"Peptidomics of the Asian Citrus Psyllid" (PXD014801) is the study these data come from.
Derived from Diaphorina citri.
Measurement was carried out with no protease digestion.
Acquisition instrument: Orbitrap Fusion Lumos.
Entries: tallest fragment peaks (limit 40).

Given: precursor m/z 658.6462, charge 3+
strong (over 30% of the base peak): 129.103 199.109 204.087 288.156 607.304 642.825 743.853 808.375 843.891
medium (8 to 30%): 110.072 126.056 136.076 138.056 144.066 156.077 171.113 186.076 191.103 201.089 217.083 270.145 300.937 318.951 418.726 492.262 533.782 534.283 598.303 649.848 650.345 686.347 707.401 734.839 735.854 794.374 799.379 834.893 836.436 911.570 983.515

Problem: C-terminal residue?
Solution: Alanine, A.

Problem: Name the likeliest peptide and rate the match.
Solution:
1) IVRNSHEFTEASDEAPTA (almost certain, 99%)

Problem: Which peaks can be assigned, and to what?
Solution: immonium H = 110.072 | int. PT-CO = 171.113 | y2 = 191.103 | int. PT = 199.109 | int. EA = 201.089 | y3-H2O = 270.145 | y3 = 288.156 | b7^2 = 418.726 | b8^2 = 492.262 | b9-H2O^2 = 533.782 | b9-H2O^2+i = 534.283 | b10-H2O^2 = 598.303 | b10^2 = 607.304 | b11^2 = 642.825 | b12^2 = 686.347 | b6 = 707.401 | b13-H2O^2 = 734.839 | b13^2 = 743.853 | b14-H2O^2 = 799.379 | b14^2 = 808.375 | b15-H2O^2 = 834.893 | b7 = 836.436 | b15^2 = 843.891 | b8 = 983.515

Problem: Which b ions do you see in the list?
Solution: b6, b7, b8, b10, b11, b12, b13, b14 and b15.

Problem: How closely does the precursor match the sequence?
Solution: Calculation gives m/z 658.6448, hence an error of +2.1 ppm.

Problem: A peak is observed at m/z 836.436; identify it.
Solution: Ion: b7. m/z: 836.436. Corresponds to the first 7 residues (IVRNSHE), charge 1+.

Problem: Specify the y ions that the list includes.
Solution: y2 and y3.